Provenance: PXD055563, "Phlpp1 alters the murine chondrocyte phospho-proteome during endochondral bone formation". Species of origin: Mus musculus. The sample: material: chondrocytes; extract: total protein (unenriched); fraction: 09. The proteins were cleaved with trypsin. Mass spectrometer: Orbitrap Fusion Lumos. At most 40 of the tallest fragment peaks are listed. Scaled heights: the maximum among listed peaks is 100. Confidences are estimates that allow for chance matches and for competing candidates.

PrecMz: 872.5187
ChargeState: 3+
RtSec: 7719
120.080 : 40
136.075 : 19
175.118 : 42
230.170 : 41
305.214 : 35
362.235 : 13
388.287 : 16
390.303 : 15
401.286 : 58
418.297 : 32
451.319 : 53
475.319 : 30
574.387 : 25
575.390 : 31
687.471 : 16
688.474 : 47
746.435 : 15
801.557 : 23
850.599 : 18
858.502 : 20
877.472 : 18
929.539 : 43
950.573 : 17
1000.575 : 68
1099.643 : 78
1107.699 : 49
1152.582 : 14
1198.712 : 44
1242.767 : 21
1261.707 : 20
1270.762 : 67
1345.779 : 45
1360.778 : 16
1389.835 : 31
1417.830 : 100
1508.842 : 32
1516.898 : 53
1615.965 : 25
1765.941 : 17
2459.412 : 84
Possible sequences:
1) [TMTpro]-LK[TMTpro]QEYFVVAATLQDIIR: 99%
PTMs: a TMTpro tag on the N-terminus and a TMTpro tag on K2; Intensity explained: 67%; Bonds covered: 11 of 16; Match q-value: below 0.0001
Identified fragments: 120.080 [immonium F] | 136.075 [immonium Y] | 175.118 [y1] | 305.214 [cleaved tag] | 390.303 [a1] | 401.286 [y3] | 418.297 [b1] | 850.599 [b2] | 858.502 [y7] | 929.539 [y8] | 1000.575 [y9] | 1099.643 [y10] | 1107.699 [b4] | 1198.712 [y11] | 1242.767 [a5] | 1270.762 [b5] | 1345.779 [y12] | 1389.835 [a6] | 1417.830 [b6] | 1508.842 [y13] | 1516.898 [b7] | 1615.965 [b8] | 1765.941 [y15]